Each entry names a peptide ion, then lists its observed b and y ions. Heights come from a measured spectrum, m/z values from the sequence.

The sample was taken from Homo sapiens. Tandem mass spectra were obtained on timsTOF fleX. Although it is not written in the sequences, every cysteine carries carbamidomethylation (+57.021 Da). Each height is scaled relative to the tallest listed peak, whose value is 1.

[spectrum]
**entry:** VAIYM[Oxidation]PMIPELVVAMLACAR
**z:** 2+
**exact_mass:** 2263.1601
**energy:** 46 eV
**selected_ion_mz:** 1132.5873
Product m/z	relative abundance	ion
691.35	0.11	b6
891.45	0.12	y8
935.47	1.00	b8
990.52	0.29	y9
1032.53	0.53	b9

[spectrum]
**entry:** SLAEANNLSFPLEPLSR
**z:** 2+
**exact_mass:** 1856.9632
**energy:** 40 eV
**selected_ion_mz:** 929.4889
Product m/z	relative abundance	ion
401.20	0.90	b4
811.47	1.00	y7
813.41	0.41	b8
958.54	0.41	y8
1045.57	0.28	y9
1047.51	0.28	b10
1158.65	0.33	y10
1386.74	0.67	y12

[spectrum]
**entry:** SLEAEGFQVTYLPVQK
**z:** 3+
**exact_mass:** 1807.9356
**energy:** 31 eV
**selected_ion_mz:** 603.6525
Product m/z	relative abundance	ion
530.25	0.39	b5
848.49	1.00	y7
861.46	0.23	y15 2+
947.56	0.72	y8
961.46	0.70	b9
1075.61	0.75	y9

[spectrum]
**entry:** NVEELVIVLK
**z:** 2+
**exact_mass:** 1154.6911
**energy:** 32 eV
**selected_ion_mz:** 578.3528
Product m/z	relative abundance	ion
684.36	0.12	b6
797.44	0.06	b7
813.54	0.06	y7
942.59	1.00	y8
1041.66	0.15	y9

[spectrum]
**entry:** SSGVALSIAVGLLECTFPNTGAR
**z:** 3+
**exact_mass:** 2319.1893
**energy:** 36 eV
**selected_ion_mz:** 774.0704
Product m/z	relative abundance	ion
512.24	0.47	y9 2+
715.40	0.60	b8
718.35	0.37	y13 2+
762.39	0.21	y7
786.44	0.16	b9
859.95	0.21	y16 2+
863.44	0.44	y8
885.50	0.87	b10
903.46	0.44	y17 2+
942.53	0.79	b11
995.52	0.89	y19 2+
1023.47	1.00	y9
1055.61	0.97	b12
1073.57	0.48	y21 2+
1152.51	0.61	y10
1265.59	0.39	y11

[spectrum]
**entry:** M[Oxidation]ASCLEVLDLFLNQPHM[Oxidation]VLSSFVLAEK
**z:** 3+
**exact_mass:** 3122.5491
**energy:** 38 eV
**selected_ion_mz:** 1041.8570
Product m/z	relative abundance	ion
858.44	0.67	y15 2+
914.98	0.45	y16 2+
920.42	0.31	b8
988.52	0.11	y17 2+
1045.06	1.00	y18 2+
1102.57	0.64	y19 2+
1376.72	0.45	y12
1409.73	0.27	y24 2+

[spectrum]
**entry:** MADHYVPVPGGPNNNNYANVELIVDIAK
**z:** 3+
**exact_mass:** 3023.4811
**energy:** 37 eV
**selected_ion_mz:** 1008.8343
Product m/z	relative abundance	ion
900.54	0.38	y8
913.42	0.19	b8
920.91	0.15	b17 2+
950.99	0.20	y17 2+
956.43	0.22	b18 2+
979.50	0.16	y18 2+
999.61	0.25	y9
1008.01	0.16	y19 2+
1010.48	0.35	b9
1013.45	0.22	b19 2+
1056.54	1.00	y20 2+
1062.98	0.19	b20 2+
1106.07	0.20	y21 2+
1113.65	0.10	y10
1124.52	0.25	b11
1127.50	0.30	b21 2+
1461.79	0.05	y13

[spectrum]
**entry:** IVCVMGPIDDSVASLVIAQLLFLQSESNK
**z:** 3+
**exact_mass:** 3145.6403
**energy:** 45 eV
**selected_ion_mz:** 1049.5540
Product m/z	relative abundance	ion
952.47	0.63	y8
1065.56	1.00	y9

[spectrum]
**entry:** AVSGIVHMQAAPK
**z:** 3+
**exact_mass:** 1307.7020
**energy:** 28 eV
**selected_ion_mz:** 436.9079
Product m/z	relative abundance	ion
441.24	0.22	y8 2+
881.47	0.84	y8
923.48	1.00	b9
994.51	0.24	b10
994.55	0.78	y9
1051.57	0.96	y10

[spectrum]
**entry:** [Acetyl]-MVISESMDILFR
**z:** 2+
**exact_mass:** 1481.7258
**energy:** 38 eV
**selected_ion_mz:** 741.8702
Product m/z	relative abundance	ion
794.42	0.08	y6
881.45	0.39	y7
935.38	0.37	b8
1010.50	1.00	y8
1097.53	0.42	y9
1210.61	0.48	y10

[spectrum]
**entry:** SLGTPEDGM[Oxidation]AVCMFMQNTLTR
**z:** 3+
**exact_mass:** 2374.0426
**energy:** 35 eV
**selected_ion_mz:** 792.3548
Product m/z	relative abundance	ion
863.44	0.17	y7
904.37	0.64	b9
975.41	0.29	b10
1008.94	0.91	y17 2+
1010.51	0.47	y8
1059.46	0.55	y18 2+
1074.48	0.29	b11
1087.97	1.00	y19 2+
1141.55	0.78	y9
1234.51	0.80	b12

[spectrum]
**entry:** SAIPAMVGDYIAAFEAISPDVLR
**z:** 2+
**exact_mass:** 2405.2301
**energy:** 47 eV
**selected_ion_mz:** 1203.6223
Product m/z	relative abundance	ion
870.50	1.00	y8
999.55	0.38	y9
1005.47	0.79	b10
1118.56	0.35	b11
1217.65	0.69	y11

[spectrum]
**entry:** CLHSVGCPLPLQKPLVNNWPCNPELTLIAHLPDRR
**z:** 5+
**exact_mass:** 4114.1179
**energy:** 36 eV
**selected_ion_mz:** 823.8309
Product m/z	relative abundance	ion
597.28	0.70	b5
902.98	0.49	y15 2+
911.39	0.56	b8
951.50	1.00	y16 2+
1014.53	0.82	b18 2+
1024.47	0.24	b9
1191.70	0.31	y10

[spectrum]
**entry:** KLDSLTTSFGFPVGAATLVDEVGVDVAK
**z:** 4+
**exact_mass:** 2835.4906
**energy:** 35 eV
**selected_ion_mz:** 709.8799
Product m/z	relative abundance	ion
687.40	0.53	y7
759.42	0.18	b7
761.40	0.18	b15 2+
816.45	0.07	y8
820.45	0.18	y17 2+
846.46	0.54	b8
847.44	0.45	b17 2+
893.98	0.30	y18 2+
931.47	0.67	y9
993.53	0.37	b9
996.03	0.53	y20 2+
1030.54	0.46	y10
1050.55	1.00	b10
1143.63	0.19	y11
1197.61	0.42	b11